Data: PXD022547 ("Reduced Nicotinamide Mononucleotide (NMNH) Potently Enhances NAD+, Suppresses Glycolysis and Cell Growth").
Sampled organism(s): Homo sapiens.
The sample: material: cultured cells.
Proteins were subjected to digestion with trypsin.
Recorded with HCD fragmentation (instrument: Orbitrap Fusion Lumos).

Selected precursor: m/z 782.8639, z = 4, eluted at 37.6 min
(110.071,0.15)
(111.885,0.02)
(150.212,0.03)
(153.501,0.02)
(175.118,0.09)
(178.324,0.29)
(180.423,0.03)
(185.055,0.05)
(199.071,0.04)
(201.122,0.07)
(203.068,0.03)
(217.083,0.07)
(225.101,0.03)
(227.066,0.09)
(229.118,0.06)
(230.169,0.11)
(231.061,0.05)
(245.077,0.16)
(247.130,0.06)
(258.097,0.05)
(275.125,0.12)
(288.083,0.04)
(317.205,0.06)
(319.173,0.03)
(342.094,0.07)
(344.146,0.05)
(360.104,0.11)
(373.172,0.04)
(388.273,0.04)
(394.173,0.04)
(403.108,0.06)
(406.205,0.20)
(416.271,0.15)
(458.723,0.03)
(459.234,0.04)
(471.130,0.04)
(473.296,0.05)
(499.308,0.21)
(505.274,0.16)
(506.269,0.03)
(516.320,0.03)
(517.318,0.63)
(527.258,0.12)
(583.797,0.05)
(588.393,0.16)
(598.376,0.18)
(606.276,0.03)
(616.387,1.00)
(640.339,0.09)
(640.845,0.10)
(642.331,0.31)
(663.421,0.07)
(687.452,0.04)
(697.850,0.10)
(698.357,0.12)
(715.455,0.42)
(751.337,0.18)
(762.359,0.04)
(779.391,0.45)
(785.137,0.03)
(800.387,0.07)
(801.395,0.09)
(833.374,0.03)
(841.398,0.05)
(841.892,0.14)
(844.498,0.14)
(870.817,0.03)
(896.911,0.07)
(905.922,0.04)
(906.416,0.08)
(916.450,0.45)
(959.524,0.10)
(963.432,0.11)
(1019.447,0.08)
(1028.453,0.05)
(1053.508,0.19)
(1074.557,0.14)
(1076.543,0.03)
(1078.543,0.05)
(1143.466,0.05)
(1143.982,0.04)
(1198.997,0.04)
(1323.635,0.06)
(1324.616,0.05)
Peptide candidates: {"[TMT6plex]-SVTVVEDDEDEDGDDLLHHHHVSGSR": "99%"}
Modified residues: a TMT 6/10/11-plex tag on the N-terminus | Chemical formula: C126[13C]4H199N38[15N]O51 | Calculated monoisotopic mass: 3127.4282 Da | Precursor mass error: -0.5 ppm | Share of listed intensity explained: 80% | Cleavages seen: 22 of 25 | Observed mass: 3127.426 Da | Stretches of unproven order: D12-D14, G24-S25
Marked peaks: imm. H 110.071, y1+ 175.118, int(VT) 201.122, int(DD-CO) 203.068, int(ED-CO) 217.083, int(ED-H2O) 227.066, int(VE) 229.118, whole tag 230.169, int(DD) 231.061, int(ED) 245.077, int(HH-CO) 247.130, int(HH) 275.125, int(DGD) 288.083, b1+ 317.205, y3+ 319.173, int(EDD-H2O) 342.094, int(VED) 344.146, int(EDD) 360.104, a2+ 388.273, int(DGDD) 403.108, y4+ 406.205, b2+ 416.271, y8++ 458.723, b3-H2O+ 499.308, y5+ 505.274, b3+ 517.318, y9++ 527.258, y10++ 583.797, a4+ 588.393, b4-H2O+ 598.376, b4+ 616.387, y11++ 640.339, y11++ isotope 640.845, y6+ 642.331, y12++ 697.850, y12++ isotope 698.357, b5+ 715.455, y7-NH3+ 762.359, y7+ 779.391, y15++ 841.398, b6+ 844.498, y16-H2O++ 896.911, y16++ 905.922, y16++ isotope 906.416, y8+ 916.450, b7+ 959.524, y17++ 963.432, y18-NH3++ 1019.447, y9+ 1053.508, b8+ 1074.557, y21-NH3++ 1198.997